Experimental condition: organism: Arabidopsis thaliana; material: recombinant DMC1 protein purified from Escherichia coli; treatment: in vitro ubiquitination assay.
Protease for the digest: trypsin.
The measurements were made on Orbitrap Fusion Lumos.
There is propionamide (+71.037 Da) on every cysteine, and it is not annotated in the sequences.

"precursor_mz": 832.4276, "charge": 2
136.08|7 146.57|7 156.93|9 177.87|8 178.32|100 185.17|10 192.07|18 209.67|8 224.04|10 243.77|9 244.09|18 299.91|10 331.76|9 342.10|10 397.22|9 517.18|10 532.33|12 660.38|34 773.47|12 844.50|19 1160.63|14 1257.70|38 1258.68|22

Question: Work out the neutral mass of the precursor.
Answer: The calculation (m/z − 1.00728) × 2 returns 1662.841 Da.

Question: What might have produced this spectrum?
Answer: ENYPTSQAIGAPLFR, 0.99

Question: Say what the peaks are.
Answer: immonium Y at 136.08; b2 at 244.09; y4 at 532.33; y6 at 660.38; y7 at 773.47; y8 at 844.50; y11 at 1160.63; y12 at 1257.70

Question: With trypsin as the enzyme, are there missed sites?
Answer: Missed cleavages: none.

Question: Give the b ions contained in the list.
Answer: b2.